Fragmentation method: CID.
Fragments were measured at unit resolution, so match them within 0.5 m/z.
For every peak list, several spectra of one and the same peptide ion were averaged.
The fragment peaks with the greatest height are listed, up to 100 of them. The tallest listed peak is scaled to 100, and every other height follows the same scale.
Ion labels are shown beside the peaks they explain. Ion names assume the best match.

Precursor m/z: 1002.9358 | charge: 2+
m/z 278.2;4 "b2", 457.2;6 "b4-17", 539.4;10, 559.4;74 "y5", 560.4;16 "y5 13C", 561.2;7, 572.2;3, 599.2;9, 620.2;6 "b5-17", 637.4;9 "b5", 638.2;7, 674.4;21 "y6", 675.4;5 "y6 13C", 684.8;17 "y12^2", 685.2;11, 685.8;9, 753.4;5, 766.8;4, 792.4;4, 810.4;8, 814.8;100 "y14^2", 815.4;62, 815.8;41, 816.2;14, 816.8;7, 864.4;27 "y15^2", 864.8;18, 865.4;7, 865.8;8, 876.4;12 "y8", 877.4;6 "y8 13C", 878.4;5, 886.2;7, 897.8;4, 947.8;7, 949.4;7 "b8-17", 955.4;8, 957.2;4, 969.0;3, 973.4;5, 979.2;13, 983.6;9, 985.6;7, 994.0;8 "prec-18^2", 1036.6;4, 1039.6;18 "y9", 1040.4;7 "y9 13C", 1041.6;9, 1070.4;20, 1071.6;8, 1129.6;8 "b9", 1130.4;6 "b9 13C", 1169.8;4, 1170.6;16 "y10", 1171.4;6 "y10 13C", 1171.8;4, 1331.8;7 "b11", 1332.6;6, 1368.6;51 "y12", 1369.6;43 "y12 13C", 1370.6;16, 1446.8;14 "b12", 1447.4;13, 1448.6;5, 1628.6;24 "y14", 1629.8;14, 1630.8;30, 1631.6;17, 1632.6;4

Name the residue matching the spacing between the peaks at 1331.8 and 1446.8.
The peaks are 115.0 apart, matching aspartate (D) with residue mass 115.0.

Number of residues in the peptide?
Number of residues: 17.

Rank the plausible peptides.
- YNVPYPTMYSDDPETGR - confident, 99%

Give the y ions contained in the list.
y5, y6, y8, y9, y10, y12, y14 and y15.

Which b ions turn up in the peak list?
b2, b5, b9, b11 and b12.